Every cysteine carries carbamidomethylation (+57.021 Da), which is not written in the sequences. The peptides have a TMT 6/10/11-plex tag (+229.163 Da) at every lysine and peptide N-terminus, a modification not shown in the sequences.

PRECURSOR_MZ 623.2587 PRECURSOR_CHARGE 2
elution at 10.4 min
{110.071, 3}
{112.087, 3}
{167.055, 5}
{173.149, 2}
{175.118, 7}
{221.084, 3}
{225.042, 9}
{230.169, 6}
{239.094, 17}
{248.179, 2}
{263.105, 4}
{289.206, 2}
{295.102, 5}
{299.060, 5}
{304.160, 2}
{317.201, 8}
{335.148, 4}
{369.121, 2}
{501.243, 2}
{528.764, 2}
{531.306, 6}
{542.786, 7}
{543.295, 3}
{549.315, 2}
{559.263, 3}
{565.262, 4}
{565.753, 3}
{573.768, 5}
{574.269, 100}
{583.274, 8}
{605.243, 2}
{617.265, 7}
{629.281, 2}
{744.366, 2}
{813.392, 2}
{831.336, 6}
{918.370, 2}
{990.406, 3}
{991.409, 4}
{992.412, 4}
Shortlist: {"SPESNS[Phospho]CR": "highly likely, 85%", "SPES[Phospho]NSCR": "less likely, 10%"}
The doubt is over which residue is modified.
Monoisotopic mass: 1244.5060 Da
Matched peaks under the best match: 112.087: imm(R-NH3), 175.118: y(1)+, 230.169: cleaved tag, 289.206: a(1)+, 317.201: b(1)+, 335.148: y(2)+, 543.295: b(3)+, 574.269: parent-H3PO4++, 605.243: y(5)-H3PO4+, 744.366: b(5)+, 813.392: b(6)-H3PO4+, 831.336: y(7)-H3PO4+

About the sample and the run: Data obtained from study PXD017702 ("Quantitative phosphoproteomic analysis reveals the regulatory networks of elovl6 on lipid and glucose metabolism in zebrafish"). Sample origin: Danio rerio. Experimental condition: material: liver; extract: IMAC phosphopeptide enrichment; tmt mix: wild type and elovl6 knockout livers. Cleaved with trypsin. MS instrument: Q Exactive Plus | fragmentation: HCD.